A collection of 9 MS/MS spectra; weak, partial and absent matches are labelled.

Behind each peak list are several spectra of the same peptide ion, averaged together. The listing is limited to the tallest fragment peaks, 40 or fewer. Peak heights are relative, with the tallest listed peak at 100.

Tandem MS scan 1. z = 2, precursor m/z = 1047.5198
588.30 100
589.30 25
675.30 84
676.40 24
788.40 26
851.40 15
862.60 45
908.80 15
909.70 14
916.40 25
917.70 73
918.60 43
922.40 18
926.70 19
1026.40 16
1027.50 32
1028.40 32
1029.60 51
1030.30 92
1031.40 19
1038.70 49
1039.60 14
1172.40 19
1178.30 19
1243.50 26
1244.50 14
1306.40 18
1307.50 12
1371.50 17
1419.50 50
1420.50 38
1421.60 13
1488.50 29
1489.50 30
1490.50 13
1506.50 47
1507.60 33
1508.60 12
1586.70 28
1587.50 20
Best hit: LEQHSQQAQQQLSPATSGR, 99%
Formula: C85H140N30O32
Bonds covered: 10 of 18
Organism: Rattus norvegicus
Matched peaks:
- y6, 588.30
- y7, 675.30
- y8, 788.40
- y9, 916.40
- y11, 1172.40
- y12, 1243.50
- y13, 1371.50
- y15, 1586.70
- y16^2, 862.60
- y17^2, 926.70
- b7, 851.40
- b8, 922.40
- b10, 1178.30
- b11, 1306.40
- b12, 1419.50
- b13, 1506.50
- y10-H2O, 1026.40
- b13-H2O, 1488.50
- parent-H2O^2, 1038.70
- y6 iso1, 589.30
- y7 iso1, 676.40
- y12 iso1, 1244.50
- b11 iso1, 1307.50
- b12 iso1, 1420.50
- b13 iso1, 1507.60
- y15 iso1, 1587.50

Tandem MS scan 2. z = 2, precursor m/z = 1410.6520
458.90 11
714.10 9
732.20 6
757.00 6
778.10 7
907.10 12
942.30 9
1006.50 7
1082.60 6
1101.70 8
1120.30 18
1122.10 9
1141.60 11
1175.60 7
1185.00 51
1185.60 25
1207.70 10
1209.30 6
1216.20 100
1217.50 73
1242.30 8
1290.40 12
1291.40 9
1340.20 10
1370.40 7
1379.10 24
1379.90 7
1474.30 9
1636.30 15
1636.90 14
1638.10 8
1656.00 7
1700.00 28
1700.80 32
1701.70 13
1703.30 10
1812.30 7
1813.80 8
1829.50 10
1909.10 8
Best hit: IC(cam)DPGLTSFEPEALGNLVEGM(ox)DFHR, 99%
Formula: C122H186N32O41S2
Bonds covered: 11 of 24
Organism: Rattus norvegicus
Matched peaks:
- y3, 458.90
- y6, 778.10
- y7, 907.10
- y8, 1006.50
- y11, 1290.40
- y13, 1474.30
- y15, 1700.80
- y16, 1829.50
- y22^2, 1216.20
- b7, 757.00
- b10, 1120.30
- b11, 1217.50
- y11 iso1, 1291.40

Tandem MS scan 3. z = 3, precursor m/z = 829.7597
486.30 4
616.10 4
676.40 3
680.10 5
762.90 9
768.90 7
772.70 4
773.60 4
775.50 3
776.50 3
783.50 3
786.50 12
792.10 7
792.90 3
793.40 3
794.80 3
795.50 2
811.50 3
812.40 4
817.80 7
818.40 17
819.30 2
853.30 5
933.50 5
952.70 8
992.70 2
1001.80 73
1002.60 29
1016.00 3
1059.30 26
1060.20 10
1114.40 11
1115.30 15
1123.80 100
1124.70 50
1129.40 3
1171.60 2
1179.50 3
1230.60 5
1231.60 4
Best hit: IQEDPSLC(cam)GEKPSISAVTVELSK, 99%
Formula: C106H179N27O39S
Bonds covered: 9 of 22
Matched peaks:
- y6, 676.40
- y7, 775.50
- y9, 933.50
- y12, 1230.60
- y12^2, 616.10
- y13^2, 680.10
- y19^2, 1001.80
- y20^2, 1059.30
- y21^2, 1123.80
- b4, 486.30
- b7, 783.50
- b10, 1129.40
- y21-H2O^2, 1114.40
- y22-NH3^3 or y22-H2O^3, 786.50
- y12 iso1, 1231.60

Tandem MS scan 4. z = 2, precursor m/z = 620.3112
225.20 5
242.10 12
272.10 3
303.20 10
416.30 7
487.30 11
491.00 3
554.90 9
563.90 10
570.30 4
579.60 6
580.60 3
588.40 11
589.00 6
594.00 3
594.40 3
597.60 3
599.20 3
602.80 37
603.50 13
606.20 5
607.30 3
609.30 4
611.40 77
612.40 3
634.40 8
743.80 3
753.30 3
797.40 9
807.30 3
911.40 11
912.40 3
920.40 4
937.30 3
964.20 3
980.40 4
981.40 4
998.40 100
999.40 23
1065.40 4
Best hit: IQSNYM(ox)ALQR, 99%
Formula: C52H86N16O17S
Bonds covered: 9 of 9
Organism: Rattus norvegicus
Matched peaks:
- y2, 303.20
- y3, 416.30
- y4, 487.30
- y5, 634.40
- y6, 797.40
- y7, 911.40
- y8, 998.40
- y9^2, 563.90
- b2, 242.10
- b5, 606.20
- b6, 753.30
- b8, 937.30
- b9, 1065.40
- y8-H2O, 980.40
- y9-H2O^2, 554.90
- b2-NH3, 225.20
- b5-H2O, 588.40
- b7-NH3, 807.30
- b8-NH3, 920.40
- parent-H2O^2, 611.40
- y7 iso1, 912.40
- y8 iso1, 999.40

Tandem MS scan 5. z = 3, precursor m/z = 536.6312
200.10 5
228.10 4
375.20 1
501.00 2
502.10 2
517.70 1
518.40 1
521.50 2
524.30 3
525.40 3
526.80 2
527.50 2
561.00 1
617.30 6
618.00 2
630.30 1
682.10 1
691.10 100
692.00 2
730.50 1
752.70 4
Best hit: NIFLKDQDIFVQK, 90%
Formula: C75H118N18O21
Bonds covered: 2 of 12
Organism: Rattus norvegicus
Matched peaks:
- y4, 521.50
- y11^2, 691.10
- b2, 228.10
- a2, 200.10

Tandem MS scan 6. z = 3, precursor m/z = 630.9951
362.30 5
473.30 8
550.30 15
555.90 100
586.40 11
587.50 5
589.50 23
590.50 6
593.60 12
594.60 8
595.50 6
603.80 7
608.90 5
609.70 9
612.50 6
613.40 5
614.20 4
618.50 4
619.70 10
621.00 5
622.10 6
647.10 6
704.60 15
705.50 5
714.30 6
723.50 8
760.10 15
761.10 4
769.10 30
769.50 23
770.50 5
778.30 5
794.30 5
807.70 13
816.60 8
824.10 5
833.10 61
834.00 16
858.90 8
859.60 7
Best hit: LIKEDDSYGFHLNAIR, 99%
Formula: C85H131N23O26
Bonds covered: 8 of 15
Organism: Rattus norvegicus
Matched peaks:
- y4, 473.30
- y5, 586.40
- y6, 723.50
- y10^2, 589.50
- y12^2, 704.60
- y13^2, 769.10
- y14^2, 833.10
- y14^3, 555.90
- y15^3, 593.60
- b6, 714.30
- y13-H2O^2, 760.10
- y5 iso1, 587.50

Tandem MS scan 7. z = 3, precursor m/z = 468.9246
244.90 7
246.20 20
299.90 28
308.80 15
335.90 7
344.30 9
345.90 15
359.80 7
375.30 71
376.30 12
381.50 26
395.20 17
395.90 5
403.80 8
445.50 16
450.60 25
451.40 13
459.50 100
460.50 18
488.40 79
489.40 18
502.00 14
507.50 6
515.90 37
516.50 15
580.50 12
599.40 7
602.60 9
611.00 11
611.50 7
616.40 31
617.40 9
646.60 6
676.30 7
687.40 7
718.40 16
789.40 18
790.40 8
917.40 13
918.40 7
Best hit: LAEHGPLAQIEAR, 99%
Formula: C61H101N19O19
Bonds covered: 7 of 12
Matched peaks:
- y2, 246.20
- y3, 375.30
- y4, 488.40
- y4^2, 244.90
- y5, 616.40
- y5^2, 308.80
- y6, 687.40
- y6^2, 344.30
- y11^2, 611.00
- y12^2, 646.60
- b7, 718.40
- b7^2, 359.80
- b8, 789.40
- b8^2, 395.20
- b9, 917.40
- b9^2, 459.50
- b10^2, 515.90
- b11^2, 580.50
- y5-NH3, 599.40
- y3 iso1, 376.30
- y4 iso1, 489.40
- y5 iso1, 617.40
- b8 iso1, 790.40
- b9 iso1, 918.40

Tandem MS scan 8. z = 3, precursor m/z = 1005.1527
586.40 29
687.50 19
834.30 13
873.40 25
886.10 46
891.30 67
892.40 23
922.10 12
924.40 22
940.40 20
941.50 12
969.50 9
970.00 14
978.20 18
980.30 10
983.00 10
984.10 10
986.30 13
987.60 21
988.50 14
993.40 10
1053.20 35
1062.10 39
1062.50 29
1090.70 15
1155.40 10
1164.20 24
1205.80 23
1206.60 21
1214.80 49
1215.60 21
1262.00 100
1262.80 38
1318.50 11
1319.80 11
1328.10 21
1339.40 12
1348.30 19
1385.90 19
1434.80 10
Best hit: GVFHGIENFINEASYMSILGM(ox)TPGLGDK, 60%
Matched peaks:
- y6, 586.40
- y7, 687.50
- y8, 834.30
- y9, 891.30
- b19^2, 1062.10
- b20^2, 1090.70
- b21^2, 1164.20
- b22^2, 1214.80
- b25^2, 1348.30
- y9-H2O, 873.40
- y10-NH3, 987.60
- b19-H2O^2, 1053.20
- b22-H2O^2, 1205.80
- b25-H2O^2, 1339.40
- y9 iso1, 892.40
- y10-NH3 iso1, 988.50

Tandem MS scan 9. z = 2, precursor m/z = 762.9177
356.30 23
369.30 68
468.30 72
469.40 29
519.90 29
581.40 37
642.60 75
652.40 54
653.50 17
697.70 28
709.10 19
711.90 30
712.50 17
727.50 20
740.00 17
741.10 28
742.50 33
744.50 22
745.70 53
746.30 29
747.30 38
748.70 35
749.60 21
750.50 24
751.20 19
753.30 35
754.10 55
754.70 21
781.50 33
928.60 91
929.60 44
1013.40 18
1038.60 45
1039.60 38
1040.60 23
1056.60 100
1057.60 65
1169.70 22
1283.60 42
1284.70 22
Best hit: IQNIQFEAIVGHR, 99%
Formula: C68H109N21O19
Bonds covered: 9 of 12
Organism: Rattus norvegicus
Matched peaks:
- y3, 369.30
- y4, 468.30
- y5, 581.40
- y6, 652.40
- y7, 781.50
- y8, 928.60
- y9, 1056.60
- y10, 1169.70
- y11, 1283.60
- y11^2, 642.60
- b3, 356.30
- b6, 744.50
- y9-H2O^2, 519.90
- b6-NH3, 727.50
- parent-H2O^2, 754.10
- y6 iso1, 653.50
- y8 iso1, 929.60
- y11 iso1, 1284.70

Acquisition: The biological source of the sample is Rattus norvegicus. Fragmentation mode: CID. Fragments were measured at unit resolution, so match them within 0.5 m/z.